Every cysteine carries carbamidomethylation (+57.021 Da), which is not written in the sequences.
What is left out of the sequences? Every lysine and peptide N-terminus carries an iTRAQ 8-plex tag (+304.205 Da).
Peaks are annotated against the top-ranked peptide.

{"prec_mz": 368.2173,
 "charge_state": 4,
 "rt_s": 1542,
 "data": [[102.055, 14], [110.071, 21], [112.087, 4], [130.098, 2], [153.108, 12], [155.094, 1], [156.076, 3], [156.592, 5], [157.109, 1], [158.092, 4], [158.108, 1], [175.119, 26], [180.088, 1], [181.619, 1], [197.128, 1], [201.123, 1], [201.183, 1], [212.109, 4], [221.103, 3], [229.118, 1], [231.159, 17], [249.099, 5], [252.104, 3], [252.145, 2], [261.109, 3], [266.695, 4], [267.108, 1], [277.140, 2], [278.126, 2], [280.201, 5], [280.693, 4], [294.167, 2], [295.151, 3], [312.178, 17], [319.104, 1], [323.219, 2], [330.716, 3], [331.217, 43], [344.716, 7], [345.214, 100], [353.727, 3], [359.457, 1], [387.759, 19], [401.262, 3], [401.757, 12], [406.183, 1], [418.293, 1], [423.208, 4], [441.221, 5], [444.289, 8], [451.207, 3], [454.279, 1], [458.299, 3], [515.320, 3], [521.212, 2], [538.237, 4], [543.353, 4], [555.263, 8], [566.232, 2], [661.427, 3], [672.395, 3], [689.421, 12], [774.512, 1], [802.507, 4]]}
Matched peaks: 175.119 (y1), 312.178 (y2), 156.592 (y2++), 441.221 (y3), 555.263 (y4), 231.159 (b1++), 280.693 (b2++), 689.421 (b3), 345.214 (b3++), 802.507 (b4), 401.757 (b4++), 458.299 (b5++), 515.320 (b6++), 157.109 (y1-H2O), 158.092 (y1-NH3), 294.167 (y2-H2O), 295.151 (y2-NH3), 423.208 (y3-H2O), 212.109 (y3-H2O++), 538.237 (y4-NH3), 543.353 (b2-NH3), 672.395 (b3-NH3), 661.427 (a3), 774.512 (a4), 201.123 (int VE-CO), 229.118 (int VE), 249.099 (int EH-H2O), 267.108 (int EH), 102.055 (immonium E), 110.071 (immonium H), 112.087 (immonium R-NH3)
Best hit: RVEILNEHR (very high)
Modifications: only the fixed ones
Molecular formula: C56[13C]7H108N21[15N]O18
Monoisotopic mass: 1468.8417 Da
Explained intensity: 67%
Bond coverage: 8 of 8
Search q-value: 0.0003
Observed mass: 1468.840 Da

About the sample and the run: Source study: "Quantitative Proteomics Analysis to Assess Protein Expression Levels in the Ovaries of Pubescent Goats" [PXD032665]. The sample was taken from Capra hircus. The sample: strain: Anhui white goat; material: ovary; itraq mix: prepubertal and pubertal ovaries. Peptides were generated by digestion with trypsin. Acquisition was done on Q Exactive HF.